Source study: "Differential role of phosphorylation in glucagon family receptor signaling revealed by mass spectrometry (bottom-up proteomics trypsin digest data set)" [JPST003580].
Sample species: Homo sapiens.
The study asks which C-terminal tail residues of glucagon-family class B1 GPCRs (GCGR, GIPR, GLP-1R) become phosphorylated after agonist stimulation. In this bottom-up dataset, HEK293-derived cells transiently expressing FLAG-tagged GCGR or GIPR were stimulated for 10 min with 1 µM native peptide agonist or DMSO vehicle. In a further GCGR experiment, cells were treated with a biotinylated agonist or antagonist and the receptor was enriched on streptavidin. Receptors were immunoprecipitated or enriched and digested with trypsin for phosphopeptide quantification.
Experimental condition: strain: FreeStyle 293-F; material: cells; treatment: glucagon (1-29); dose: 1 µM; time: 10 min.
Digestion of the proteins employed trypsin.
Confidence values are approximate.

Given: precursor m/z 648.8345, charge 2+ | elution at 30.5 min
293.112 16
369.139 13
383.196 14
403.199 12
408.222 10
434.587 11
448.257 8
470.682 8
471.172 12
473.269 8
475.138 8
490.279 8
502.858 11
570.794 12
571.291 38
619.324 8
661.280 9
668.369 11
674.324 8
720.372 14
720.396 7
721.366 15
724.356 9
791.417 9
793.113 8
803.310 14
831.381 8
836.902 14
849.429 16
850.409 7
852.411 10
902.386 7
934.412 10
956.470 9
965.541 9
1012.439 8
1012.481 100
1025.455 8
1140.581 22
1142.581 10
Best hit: [Carbamidomethyl]-VKYETELAMR
Confidence: fairly confident, 85%
Could also be: another sequence or form - doubtful, 15%
Modifications: carbamidomethylation on the N-terminus
Chemical formula: C56H93N15O18S
Calculated mass: 1295.6544 Da
Precursor error: +0.1 ppm
Share of listed intensity explained: 35%
Bonds covered: 6 of 9
Protein: Keratin, type I cytoskeletal 18 (KRT18, P05783)
Taxon: Homo sapiens
Fragment assignments:
490.279  y4
619.324  y5
720.372  y6
849.429  y7
1012.481  y8
1140.581  y9
570.794  y9^2+
448.257  b3